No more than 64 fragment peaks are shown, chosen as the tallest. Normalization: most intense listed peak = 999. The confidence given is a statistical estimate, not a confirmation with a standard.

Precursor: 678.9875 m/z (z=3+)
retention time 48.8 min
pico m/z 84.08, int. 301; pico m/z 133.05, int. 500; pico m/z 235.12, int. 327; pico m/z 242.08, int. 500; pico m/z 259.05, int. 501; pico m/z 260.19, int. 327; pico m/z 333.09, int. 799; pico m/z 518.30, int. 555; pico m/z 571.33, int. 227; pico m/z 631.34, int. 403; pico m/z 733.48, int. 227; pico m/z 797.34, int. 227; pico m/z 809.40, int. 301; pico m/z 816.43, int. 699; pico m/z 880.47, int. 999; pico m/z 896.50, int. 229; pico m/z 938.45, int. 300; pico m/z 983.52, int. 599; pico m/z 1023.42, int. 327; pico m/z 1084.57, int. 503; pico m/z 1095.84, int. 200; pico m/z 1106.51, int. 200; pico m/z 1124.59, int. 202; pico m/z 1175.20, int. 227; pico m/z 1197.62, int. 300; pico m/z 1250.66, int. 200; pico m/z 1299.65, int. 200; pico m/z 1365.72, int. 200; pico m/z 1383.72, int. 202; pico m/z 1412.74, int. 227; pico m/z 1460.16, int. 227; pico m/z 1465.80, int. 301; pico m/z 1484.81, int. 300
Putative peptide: DC(cam)GAFTGEITSQHLEELK
Estimated probability: 99%
Elemental formula: C86H135N23O32S
Precursor mass error: +2.1 ppm
Share of listed intensity explained: 52%
Cleavages seen: 12 of 17
Source protein: Triosephosphate isomerase (tpiA, A0AB37V0P7)
Protein positions: 65-82
Observed mass: 2033.941 Da
Order taken from the database: D1-C2, G7-E8, Q12-H13, L17-K18
Explained peaks:
pico m/z 84.08, int. 301 <n/a>; pico m/z 133.05, int. 500 <n/a>; pico m/z 235.12, int. 327 <n/a>; pico m/z 242.08, int. 500 <n/a>; pico m/z 259.05, int. 501 <n/a>; pico m/z 260.19, int. 327 <y2>; pico m/z 333.09, int. 799 <b3>; pico m/z 518.30, int. 555 <y4>; pico m/z 571.33, int. 227 <n/a>; pico m/z 631.34, int. 403 <y5>; pico m/z 733.48, int. 227 <n/a>; pico m/z 797.34, int. 227 <n/a>; pico m/z 809.40, int. 301 <n/a>; pico m/z 816.43, int. 699 <y14²⁺>; pico m/z 880.47, int. 999 <y16²⁺>; pico m/z 896.50, int. 229 <y7>; pico m/z 938.45, int. 300 <n/a>; pico m/z 983.52, int. 599 <y8>; pico m/z 1023.42, int. 327 <n/a>; pico m/z 1084.57, int. 503 <y9>; pico m/z 1095.84, int. 200 <n/a>; pico m/z 1106.51, int. 200 <n/a>; pico m/z 1124.59, int. 202 <n/a>; pico m/z 1175.20, int. 227 <n/a>; pico m/z 1197.62, int. 300 <y10>; pico m/z 1250.66, int. 200 <n/a>; pico m/z 1299.65, int. 200 <n/a>; pico m/z 1365.72, int. 200 <y12-H2O>; pico m/z 1383.72, int. 202 <y12>; pico m/z 1412.74, int. 227 <n/a>; pico m/z 1460.16, int. 227 <n/a>; pico m/z 1465.80, int. 301 <n/a>; pico m/z 1484.81, int. 300 <y13>

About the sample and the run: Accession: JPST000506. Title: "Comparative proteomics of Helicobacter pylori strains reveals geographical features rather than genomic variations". Protease: trypsin.